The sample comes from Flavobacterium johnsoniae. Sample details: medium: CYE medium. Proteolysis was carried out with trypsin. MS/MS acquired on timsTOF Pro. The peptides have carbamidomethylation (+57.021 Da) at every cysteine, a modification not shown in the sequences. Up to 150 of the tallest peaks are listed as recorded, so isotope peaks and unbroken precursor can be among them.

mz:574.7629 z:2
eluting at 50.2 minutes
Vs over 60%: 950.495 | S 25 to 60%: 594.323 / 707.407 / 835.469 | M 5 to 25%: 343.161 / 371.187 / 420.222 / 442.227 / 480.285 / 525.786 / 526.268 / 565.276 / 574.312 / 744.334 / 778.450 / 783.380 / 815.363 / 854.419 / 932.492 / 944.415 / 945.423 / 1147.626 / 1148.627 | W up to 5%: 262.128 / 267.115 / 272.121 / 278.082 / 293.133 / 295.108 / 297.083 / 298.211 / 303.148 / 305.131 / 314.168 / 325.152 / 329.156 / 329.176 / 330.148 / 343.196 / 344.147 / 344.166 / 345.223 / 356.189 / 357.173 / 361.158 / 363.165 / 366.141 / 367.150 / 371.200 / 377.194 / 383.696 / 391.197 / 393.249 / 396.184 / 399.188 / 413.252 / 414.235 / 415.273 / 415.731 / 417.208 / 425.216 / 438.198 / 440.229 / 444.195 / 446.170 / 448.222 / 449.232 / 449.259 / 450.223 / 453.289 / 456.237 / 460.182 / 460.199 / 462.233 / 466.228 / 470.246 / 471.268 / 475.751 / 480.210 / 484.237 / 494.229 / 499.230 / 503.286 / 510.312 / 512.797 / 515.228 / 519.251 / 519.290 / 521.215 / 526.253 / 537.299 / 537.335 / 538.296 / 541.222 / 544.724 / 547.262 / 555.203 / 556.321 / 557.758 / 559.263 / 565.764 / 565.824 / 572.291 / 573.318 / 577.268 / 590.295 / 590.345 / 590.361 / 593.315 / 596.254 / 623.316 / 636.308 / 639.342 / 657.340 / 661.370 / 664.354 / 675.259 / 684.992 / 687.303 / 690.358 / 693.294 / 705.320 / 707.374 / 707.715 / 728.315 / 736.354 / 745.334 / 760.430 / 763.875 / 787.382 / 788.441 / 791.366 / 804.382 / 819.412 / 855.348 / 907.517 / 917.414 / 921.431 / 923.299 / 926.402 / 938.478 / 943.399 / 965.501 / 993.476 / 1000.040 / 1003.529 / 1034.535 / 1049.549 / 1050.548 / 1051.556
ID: YMAFATSAMR
Probability correct: 90%
Mods: none | Chemical formula: C50H77N13O14S2 | Intensity explained: 9% | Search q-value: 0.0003 | Order taken from the database: Y1-M2, T6-S7, A8-R10
Annotated peaks: 267.115 -> a2, 295.108 -> b2, 366.141 -> b3, 377.194 -> y3, 484.237 -> y9-H2O++, 547.262 -> y5-H2O, 565.276 -> y5, 565.764 -> precursor-H2O++, 636.308 -> y6, 783.380 -> y7, 854.419 -> y8
Looks chimeric with: VVDGALGGSFVK (2+), giving 314.168 -> b3, 393.249 -> y3, 442.227 -> b5, 537.299 -> y5, 594.323 -> y6, 707.407 -> y7, 835.469 -> y9, 950.495 -> y10